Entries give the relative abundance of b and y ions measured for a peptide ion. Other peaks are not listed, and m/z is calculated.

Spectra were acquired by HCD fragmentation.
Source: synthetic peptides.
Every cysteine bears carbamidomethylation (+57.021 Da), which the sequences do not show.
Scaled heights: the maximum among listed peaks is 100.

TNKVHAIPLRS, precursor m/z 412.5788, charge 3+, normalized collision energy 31
> ion at 106.050, 2.0 <y1>
> ion at 216.098, 6.0 <b2>
> ion at 236.648, 13.0 <y4++>
> ion at 262.151, 2.0 <y2>
> ion at 290.664, 8.0 <b5++>
> ion at 326.182, 12.0 <b6++>
> ion at 375.235, 5.0 <y3>
> ion at 382.724, 2.0 <b7++>
> ion at 397.238, 16.0 <y7++>
> ion at 443.261, 2.0 <b4>
> ion at 446.772, 4.0 <y8++>
> ion at 472.288, 100.0 <y4>
> ion at 510.819, 8.0 <y9++>
> ion at 567.841, 8.0 <y10++>
> ion at 580.320, 4.0 <b5>
> ion at 585.372, 13.0 <y5>
> ion at 651.357, 10.0 <b6>
> ion at 656.409, 17.0 <y6>
> ion at 793.468, 12.0 <y7>
> ion at 892.536, 2.0 <y8>

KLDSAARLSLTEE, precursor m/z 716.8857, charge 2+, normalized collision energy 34
> ion at 148.060, 26.7 <y1>
> ion at 242.186, 22.2 <b2>
> ion at 277.103, 8.9 <y2>
> ion at 357.213, 22.2 <b3>
> ion at 371.714, 2.2 <b7++>
> ion at 378.151, 11.1 <y3>
> ion at 428.256, 2.2 <b8++>
> ion at 444.245, 2.2 <b4>
> ion at 471.772, 15.6 <b9++>
> ion at 515.282, 4.4 <b5>
> ion at 528.314, 17.8 <b10++>
> ion at 578.838, 22.2 <b11++>
> ion at 586.320, 4.4 <b6>
> ion at 643.359, 28.9 <b12++>
> ion at 742.421, 8.9 <b7>
> ion at 847.452, 6.7 <y7>
> ion at 855.505, 4.4 <b8>
> ion at 918.489, 17.8 <y8>
> ion at 942.537, 8.9 <b9>
> ion at 989.526, 17.8 <y9>
> ion at 1055.621, 13.3 <b10>
> ion at 1076.558, 60.0 <y10>
> ion at 1156.668, 6.7 <b11>
> ion at 1191.585, 100.0 <y11>
> ion at 1285.711, 2.2 <b12>
> ion at 1304.669, 48.9 <y12>

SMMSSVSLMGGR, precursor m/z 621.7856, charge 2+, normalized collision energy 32
> ion at 175.119, 6.0 <y1>
> ion at 219.080, 88.0 <b2>
> ion at 232.140, 3.0 <y2>
> ion at 289.162, 20.0 <y3>
> ion at 350.120, 13.0 <b3>
> ion at 420.202, 25.0 <y4>
> ion at 437.152, 5.0 <b4>
> ion at 524.184, 1.0 <b5>
> ion at 533.286, 19.0 <y5>
> ion at 620.318, 93.0 <y6>
> ion at 719.387, 37.0 <y7>
> ion at 806.419, 53.0 <y8>
> ion at 893.451, 100.0 <y9>
> ion at 1024.491, 65.0 <y10>

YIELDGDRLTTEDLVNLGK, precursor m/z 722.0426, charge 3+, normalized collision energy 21
> ion at 277.155, 30.1 <b2>
> ion at 406.197, 12.3 <b3>
> ion at 431.261, 2.7 <y4>
> ion at 519.281, 4.1 <b4>
> ion at 530.330, 2.7 <y5>
> ion at 588.798, 2.7 <b10++>
> ion at 634.308, 2.7 <b5>
> ion at 643.414, 1.4 <y6>
> ion at 703.844, 1.4 <b12++>
> ion at 758.441, 2.7 <y7>
> ion at 761.357, 2.7 <b13++>
> ion at 765.910, 11.0 <y14++>
> ion at 823.423, 21.9 <y15++>
> ion at 879.965, 26.0 <y16++>
> ion at 887.483, 2.7 <y8>
> ion at 944.487, 100.0 <y17++>
> ion at 988.531, 2.7 <y9>
> ion at 1001.029, 5.5 <y18++>

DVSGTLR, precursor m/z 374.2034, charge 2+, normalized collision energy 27
> ion at 175.119, 5.0 <y1>
> ion at 215.103, 12.0 <b2>
> ion at 288.203, 1.0 <y2>
> ion at 389.251, 2.0 <y3>
> ion at 446.272, 10.0 <y4>
> ion at 533.304, 100.0 <y5>

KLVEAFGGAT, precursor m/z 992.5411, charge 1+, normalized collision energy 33
> ion at 120.066, 4.0 <y1>
> ion at 242.186, 22.0 <b2>
> ion at 341.255, 55.0 <b3>
> ion at 452.214, 22.0 <y5>
> ion at 470.297, 49.0 <b4>
> ion at 523.251, 5.0 <y6>
> ion at 541.334, 100.0 <b5>
> ion at 652.294, 10.0 <y7>
> ion at 688.403, 85.0 <b6>
> ion at 745.424, 30.0 <b7>
> ion at 802.446, 36.0 <b8>
> ion at 873.483, 71.0 <b9>

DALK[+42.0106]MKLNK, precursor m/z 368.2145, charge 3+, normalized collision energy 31
> ion at 147.113, 44.0 <y1>
> ion at 187.071, 40.0 <b2>
> ion at 261.156, 45.0 <y2>
> ion at 374.240, 38.0 <y3>
> ion at 402.244, 100.0 <y6++>
> ion at 458.786, 41.0 <y7++>
> ion at 502.335, 37.0 <y4>
> ion at 633.375, 79.0 <y5>
> ion at 803.481, 47.0 <y6>

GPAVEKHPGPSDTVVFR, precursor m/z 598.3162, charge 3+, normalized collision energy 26
> ion at 155.081, 19.0 <b2>
> ion at 175.119, 3.0 <y1>
> ion at 226.119, 17.0 <b3>
> ion at 325.187, 8.0 <b4>
> ion at 360.195, 2.0 <b7++>
> ion at 408.722, 2.0 <b8++>
> ion at 421.256, 3.0 <y3>
> ion at 437.233, 15.0 <b9++>
> ion at 454.230, 3.0 <b5>
> ion at 460.745, 21.0 <y8++>
> ion at 489.256, 2.0 <y9++>
> ion at 520.324, 2.0 <y4>
> ion at 529.275, 3.0 <b11++>
> ion at 537.783, 100.0 <y10++>
> ion at 582.325, 6.0 <b6>
> ion at 586.788, 7.0 <b12++>
> ion at 606.312, 8.0 <y11++>
> ion at 621.372, 9.0 <y5>
> ion at 670.359, 11.0 <y12++>
> ion at 719.383, 19.0 <b7>
> ion at 734.881, 33.0 <y13++>
> ion at 736.399, 8.0 <y6>
> ion at 784.415, 30.0 <y14++>
> ion at 819.934, 35.0 <y15++>
> ion at 823.431, 5.0 <y7>
> ion at 873.458, 4.0 <b9>
> ion at 920.484, 16.0 <y8>
> ion at 977.505, 9.0 <y9>
> ion at 1074.558, 20.0 <y10>

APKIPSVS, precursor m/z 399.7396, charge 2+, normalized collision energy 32
> ion at 106.050, 81.0 <y1>
> ion at 169.097, 16.0 <b2>
> ion at 205.118, 18.0 <y2>
> ion at 297.192, 47.0 <b3>
> ion at 364.221, 20.0 <y7++>
> ion at 389.203, 29.0 <y4>
> ion at 410.276, 100.0 <b4>
> ion at 594.361, 64.0 <b6>
> ion at 630.382, 8.0 <y6>
> ion at 693.429, 16.0 <b7>
> ion at 727.435, 6.0 <y7>

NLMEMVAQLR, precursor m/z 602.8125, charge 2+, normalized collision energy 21
> ion at 175.119, 8.0 <y1>
> ion at 228.134, 63.0 <b2>
> ion at 288.203, 8.0 <y2>
> ion at 359.175, 29.0 <b3>
> ion at 416.262, 14.0 <y3>
> ion at 487.299, 39.0 <y4>
> ion at 488.217, 24.0 <b4>
> ion at 489.249, 12.0 <y8++>
> ion at 545.791, 2.0 <y9++>
> ion at 586.367, 28.0 <y5>
> ion at 619.258, 12.0 <b5>
> ion at 717.408, 38.0 <y6>
> ion at 718.326, 10.0 <b6>
> ion at 789.363, 3.0 <b7>
> ion at 846.450, 68.0 <y7>
> ion at 917.422, 3.0 <b8>
> ion at 977.491, 100.0 <y8>
> ion at 1030.506, 3.0 <b9>

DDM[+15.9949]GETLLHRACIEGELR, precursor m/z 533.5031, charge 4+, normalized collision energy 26
> ion at 175.119, 2.0 <y1>
> ion at 231.061, 16.0 <b2>
> ion at 288.203, 13.0 <y2>
> ion at 378.097, 9.0 <b3>
> ion at 414.212, 3.0 <y10+++>
> ion at 451.907, 5.0 <y11+++>
> ion at 474.267, 12.0 <y4>
> ion at 489.601, 1.0 <y12+++>
> ion at 523.284, 17.0 <y13+++>
> ion at 552.285, 7.0 <y9++>
> ion at 566.298, 6.0 <y14+++>
> ion at 585.305, 100.0 <y15+++>
> ion at 603.310, 7.0 <y5>
> ion at 620.814, 33.0 <y10++>
> ion at 634.317, 77.0 <y16+++>
> ion at 672.659, 13.0 <y17+++>
> ion at 677.356, 25.0 <y11++>
> ion at 733.898, 8.0 <y12++>
> ion at 784.422, 8.0 <y13++>

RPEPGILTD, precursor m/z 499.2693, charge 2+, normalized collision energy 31
> ion at 134.045, 9.0 <y1>
> ion at 235.092, 80.0 <y2>
> ion at 254.161, 9.0 <b2>
> ion at 325.685, 3.0 <b6++>
> ion at 348.177, 6.0 <y3>
> ion at 382.227, 7.0 <b7++>
> ion at 383.204, 8.0 <b3>
> ion at 432.751, 31.0 <b8++>
> ion at 537.278, 21.0 <b5>
> ion at 615.335, 5.0 <y6>
> ion at 650.362, 99.0 <b6>
> ion at 763.446, 100.0 <b7>
> ion at 864.494, 5.0 <b8>